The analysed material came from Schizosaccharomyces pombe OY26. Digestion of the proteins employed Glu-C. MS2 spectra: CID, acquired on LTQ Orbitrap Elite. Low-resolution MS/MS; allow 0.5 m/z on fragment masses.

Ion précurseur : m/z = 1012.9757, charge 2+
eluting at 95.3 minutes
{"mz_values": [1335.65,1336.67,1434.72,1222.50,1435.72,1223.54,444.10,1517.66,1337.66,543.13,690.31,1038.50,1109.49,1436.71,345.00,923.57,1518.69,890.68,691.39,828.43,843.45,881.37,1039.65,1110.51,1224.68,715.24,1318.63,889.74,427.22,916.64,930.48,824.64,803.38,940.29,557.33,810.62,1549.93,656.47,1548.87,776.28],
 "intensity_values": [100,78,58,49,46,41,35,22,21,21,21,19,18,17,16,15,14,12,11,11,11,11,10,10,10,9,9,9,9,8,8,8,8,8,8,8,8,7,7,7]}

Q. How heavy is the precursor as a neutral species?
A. 2023.937 Da, i.e. (m/z − 1.00728) × 2.

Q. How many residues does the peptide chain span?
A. Its length is 18 residues.

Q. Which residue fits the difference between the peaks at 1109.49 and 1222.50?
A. Delta = 113.01; match: leucine or isoleucine (L/I) (residue mass 113.08).

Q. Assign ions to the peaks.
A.
690.31: y6
803.38: y7
916.64: y8
1517.66: y14
776.28: b7
923.57: b8
1038.50: b9
1109.49: b10
1222.50: b11
1335.65: b12
1434.72: b13
1548.87: b14
1318.63: b12-NH3
691.39: y6 isotope
1039.65: b9 isotope
1110.51: b10 isotope
1223.54: b11 isotope
1336.67: b12 isotope
1435.72: b13 isotope
1518.69: y14 isotope
1549.93: b14 isotope

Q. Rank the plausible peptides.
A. YSEKPGNFDALIVNDDVE
Certainty: 0.99

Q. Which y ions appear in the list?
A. y6, y7, y8 and y14.